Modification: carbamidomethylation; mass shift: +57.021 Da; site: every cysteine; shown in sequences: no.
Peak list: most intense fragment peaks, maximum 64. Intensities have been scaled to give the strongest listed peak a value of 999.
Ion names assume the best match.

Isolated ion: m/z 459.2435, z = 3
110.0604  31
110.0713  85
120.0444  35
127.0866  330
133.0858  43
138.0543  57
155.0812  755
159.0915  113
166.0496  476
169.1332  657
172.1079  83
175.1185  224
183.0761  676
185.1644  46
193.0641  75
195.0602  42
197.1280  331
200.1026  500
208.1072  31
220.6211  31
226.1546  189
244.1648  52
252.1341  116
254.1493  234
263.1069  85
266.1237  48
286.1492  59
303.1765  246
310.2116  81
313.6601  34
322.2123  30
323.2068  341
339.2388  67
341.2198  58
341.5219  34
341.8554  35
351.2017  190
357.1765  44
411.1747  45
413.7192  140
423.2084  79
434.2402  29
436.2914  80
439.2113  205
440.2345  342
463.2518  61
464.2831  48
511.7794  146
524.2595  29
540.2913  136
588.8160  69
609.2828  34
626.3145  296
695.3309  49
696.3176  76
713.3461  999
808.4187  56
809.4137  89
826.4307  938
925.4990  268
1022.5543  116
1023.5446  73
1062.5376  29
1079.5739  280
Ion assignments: y1 +R at 175.1185, y2 +Q at 303.1765, y3 +H at 440.2345, y3(2+) at 220.6211, y4 +W at 626.3145, y4(2+) at 313.6601, y5 +S at 713.3461, y5(2+) at 357.1765, y6 +L at 826.4307, y6(2+) at 413.7192, y7 +V at 925.4990, y7(2+) at 463.2518, y8 +P at 1022.5543, y8(2+) at 511.7794, y9 +G at 1079.5739, y9(2+) at 540.2913, y10(2+) +P at 588.8160, b2 +AQ at 200.1026, y2-17 at 286.1492, y3-17 at 423.2084, y4-17 at 609.2828, y5-18 at 695.3309, y5-17 at 696.3176, y6-18 at 808.4187, y9-17 at 1062.5376, b2-17 at 183.0761, a2 at 172.1079, PG-28 internal at 127.0866, PG internal at 155.0812, PV-28 internal at 169.1332, PV internal at 197.1280, PGP internal at 252.1341, GPV internal at 254.1493, HQ internal at 266.1237, PVL internal at 310.2116, PGPV internal at 351.2017, SWH internal at 411.1747, PGPVL internal at 464.2831, LSWH internal at 524.2595, Imm-H at 110.0713, Imm-W at 159.0915
Plausible peptides:
1. AQPGPVLSWHQR (almost certain, 99%)
Modifications: none
Formula: C62H94N20O16
Calculated monoisotopic mass: 1374.7157 Da
Matched intensity: 80%
Bonds covered: 10 of 11
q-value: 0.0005
Protein match: Receptor-like cytoplasmic kinase 1 (CARK1, Q9LUT0)
Measured neutral mass: 1374.709 Da
Specificity: one end was not made by the enzyme
Stretches of unproven order: A1-Q2

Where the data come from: Material from Arabidopsis thaliana was analysed. The protein sample was treated with trypsin for digestion. The measurements used Q Exactive HF as the mass spectrometer and HCD for fragmentation.